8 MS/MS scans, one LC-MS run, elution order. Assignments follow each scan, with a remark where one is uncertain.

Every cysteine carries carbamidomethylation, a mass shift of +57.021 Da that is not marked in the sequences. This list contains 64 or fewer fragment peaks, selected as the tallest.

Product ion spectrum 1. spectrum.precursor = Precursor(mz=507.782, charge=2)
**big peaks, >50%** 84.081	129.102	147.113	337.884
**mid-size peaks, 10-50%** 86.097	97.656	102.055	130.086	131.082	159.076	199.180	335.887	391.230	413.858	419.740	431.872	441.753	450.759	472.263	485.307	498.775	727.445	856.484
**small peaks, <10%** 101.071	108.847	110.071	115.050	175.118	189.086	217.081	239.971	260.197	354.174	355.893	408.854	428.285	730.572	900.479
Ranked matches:
1. ASEK[GG]GPALK, 99%
Cleavages seen: 7 of 8
Peak labels:
m/z 84.08: immonium K-NH3
m/z 147.11: y1
m/z 129.10: y1-H2O
m/z 86.10: immonium L/I
m/z 485.31: y5
m/z 472.26: y8++
m/z 130.09: y1-NH3
m/z 102.06: immonium E
m/z 727.45: y6
m/z 131.08: a2
m/z 856.48: y7
m/z 419.74: y7-H2O++
m/z 498.78: parent-H2O++
m/z 159.08: b2
m/z 428.29: y4
m/z 260.20: y2

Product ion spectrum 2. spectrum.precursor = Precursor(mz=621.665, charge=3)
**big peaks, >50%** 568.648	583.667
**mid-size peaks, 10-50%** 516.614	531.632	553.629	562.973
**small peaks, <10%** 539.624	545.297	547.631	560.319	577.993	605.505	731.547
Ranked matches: no confident match

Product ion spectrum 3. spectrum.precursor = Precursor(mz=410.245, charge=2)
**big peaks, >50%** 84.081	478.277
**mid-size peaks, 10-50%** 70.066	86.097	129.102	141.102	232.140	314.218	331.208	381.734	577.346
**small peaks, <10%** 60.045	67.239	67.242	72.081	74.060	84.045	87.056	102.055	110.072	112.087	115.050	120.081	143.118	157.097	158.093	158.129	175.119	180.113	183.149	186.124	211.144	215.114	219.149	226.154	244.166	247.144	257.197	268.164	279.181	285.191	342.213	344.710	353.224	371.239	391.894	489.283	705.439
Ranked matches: no peptide assigned

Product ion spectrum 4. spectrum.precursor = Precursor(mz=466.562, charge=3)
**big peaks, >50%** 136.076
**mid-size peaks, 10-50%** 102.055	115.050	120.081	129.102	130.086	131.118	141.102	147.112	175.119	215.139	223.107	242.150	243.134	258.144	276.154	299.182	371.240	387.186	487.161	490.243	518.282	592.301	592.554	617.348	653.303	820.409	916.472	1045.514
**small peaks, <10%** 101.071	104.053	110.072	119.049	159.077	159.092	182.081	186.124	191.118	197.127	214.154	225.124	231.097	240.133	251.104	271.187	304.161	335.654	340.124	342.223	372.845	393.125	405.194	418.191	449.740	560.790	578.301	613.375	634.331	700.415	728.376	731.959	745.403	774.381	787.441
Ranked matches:
1. YSCK[GG]QVLEEK, 99%
Cleavages seen: 7 of 9
Peak labels:
m/z 136.08: immonium Y
m/z 518.28: y4
m/z 129.10: y1-H2O
m/z 147.11: y1
m/z 276.15: y2
m/z 617.35: y5
m/z 258.14: y2-H2O
m/z 223.11: a2
m/z 387.19: y3-H2O
m/z 102.06: immonium E
m/z 130.09: y1-NH3
m/z 405.19: y3
m/z 251.10: b2
m/z 101.07: immonium Q
m/z 728.38: y6-NH3
m/z 393.13: b3-H2O
m/z 745.40: y6

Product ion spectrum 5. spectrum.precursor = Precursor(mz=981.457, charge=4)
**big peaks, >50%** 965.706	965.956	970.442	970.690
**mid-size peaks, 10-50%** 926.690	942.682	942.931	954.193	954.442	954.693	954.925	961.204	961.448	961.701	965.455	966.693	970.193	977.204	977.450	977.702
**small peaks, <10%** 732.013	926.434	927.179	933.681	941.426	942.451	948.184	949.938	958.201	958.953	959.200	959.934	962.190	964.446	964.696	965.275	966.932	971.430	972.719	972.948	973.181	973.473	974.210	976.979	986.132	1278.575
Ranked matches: unassigned

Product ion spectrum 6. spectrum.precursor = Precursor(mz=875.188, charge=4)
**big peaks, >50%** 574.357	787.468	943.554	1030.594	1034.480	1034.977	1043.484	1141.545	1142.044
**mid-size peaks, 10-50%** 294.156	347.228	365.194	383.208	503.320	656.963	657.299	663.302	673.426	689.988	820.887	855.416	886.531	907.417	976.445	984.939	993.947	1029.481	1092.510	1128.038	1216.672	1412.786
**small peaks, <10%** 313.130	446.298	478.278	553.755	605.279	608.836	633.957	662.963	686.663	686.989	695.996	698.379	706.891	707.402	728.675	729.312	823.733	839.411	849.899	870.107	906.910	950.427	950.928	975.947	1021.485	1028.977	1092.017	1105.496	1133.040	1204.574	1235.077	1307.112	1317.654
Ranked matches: unassigned

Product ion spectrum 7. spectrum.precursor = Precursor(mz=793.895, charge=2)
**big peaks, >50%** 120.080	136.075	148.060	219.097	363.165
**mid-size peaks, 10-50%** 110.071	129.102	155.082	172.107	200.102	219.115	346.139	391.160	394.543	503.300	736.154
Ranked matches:
1. QAYLK[GG]FLDQFAE, 65%
2. something unlisted, 35%
Peak labels:
m/z 120.08: immonium F
m/z 136.08: immonium Y
m/z 219.10: y2
m/z 363.17: b3
m/z 148.06: y1
m/z 172.11: a2
m/z 391.16: int DQF
m/z 200.10: b2
m/z 219.12: int FA
m/z 503.30: int LK[GG]F
m/z 346.14: b3-NH3

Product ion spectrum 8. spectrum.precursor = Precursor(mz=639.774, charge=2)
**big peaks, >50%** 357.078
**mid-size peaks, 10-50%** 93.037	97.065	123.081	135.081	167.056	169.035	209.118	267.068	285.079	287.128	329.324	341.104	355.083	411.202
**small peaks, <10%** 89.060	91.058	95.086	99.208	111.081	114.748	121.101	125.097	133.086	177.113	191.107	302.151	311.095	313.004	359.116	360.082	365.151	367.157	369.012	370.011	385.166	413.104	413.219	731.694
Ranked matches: not identified

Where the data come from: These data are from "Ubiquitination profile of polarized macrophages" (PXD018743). The sample was prepared from Mus musculus. Conditions of this sample: material: macrophages; treatment: vehicle (PBS); extract: K-ε-GG ubiquitin remnant peptide enrichment. The protease here was trypsin. Which instrument and fragmentation? Q Exactive and HCD.